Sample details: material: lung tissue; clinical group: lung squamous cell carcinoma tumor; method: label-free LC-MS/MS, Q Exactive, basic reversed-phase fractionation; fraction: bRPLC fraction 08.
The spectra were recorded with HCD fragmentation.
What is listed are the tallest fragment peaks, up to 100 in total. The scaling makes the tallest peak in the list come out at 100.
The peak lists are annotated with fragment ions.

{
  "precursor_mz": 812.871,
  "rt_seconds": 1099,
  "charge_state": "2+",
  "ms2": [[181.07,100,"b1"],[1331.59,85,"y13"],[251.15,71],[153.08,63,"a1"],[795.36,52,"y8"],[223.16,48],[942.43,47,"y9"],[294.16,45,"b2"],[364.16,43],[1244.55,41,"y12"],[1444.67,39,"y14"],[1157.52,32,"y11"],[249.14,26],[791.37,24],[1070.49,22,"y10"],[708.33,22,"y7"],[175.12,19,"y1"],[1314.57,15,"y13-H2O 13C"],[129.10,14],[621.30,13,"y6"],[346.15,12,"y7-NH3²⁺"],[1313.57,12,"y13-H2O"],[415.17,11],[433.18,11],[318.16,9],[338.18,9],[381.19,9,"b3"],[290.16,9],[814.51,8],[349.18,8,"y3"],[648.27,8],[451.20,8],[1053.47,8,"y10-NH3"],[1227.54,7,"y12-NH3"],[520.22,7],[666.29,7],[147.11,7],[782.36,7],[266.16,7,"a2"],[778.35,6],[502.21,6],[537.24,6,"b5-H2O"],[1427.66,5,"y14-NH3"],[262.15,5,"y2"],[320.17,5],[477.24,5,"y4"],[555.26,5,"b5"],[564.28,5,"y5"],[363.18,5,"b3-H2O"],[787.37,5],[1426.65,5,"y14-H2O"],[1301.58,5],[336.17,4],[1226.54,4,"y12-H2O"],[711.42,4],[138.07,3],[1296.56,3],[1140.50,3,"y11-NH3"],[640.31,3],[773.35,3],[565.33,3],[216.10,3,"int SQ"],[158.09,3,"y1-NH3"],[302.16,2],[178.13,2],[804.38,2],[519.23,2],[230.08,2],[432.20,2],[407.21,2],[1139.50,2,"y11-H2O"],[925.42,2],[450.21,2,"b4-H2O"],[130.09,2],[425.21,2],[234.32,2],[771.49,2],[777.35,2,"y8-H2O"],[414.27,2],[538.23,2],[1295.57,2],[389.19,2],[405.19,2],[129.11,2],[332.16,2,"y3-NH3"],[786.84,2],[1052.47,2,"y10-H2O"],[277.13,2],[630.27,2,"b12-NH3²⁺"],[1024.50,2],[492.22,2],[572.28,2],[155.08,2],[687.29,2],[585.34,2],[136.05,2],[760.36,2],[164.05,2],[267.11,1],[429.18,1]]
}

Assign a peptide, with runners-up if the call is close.
(carb)-HLSSSQFSSGSQSSR
Posterior probability: 99%

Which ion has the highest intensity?
The peak at m/z 181.07 belongs to b1, i.e. the first residue (H), charge 1+.

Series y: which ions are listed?
y1, y2, y3, y4, y5, y6, y7, y8, y9, y10, y11, y12, y13 and y14.

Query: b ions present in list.
b1, b2, b3 and b5.

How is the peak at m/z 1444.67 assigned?
The peak at m/z 1444.67 is the ion y14, which here means the last 14 residues (LSSSQFSSGSQSSR), charge 1+.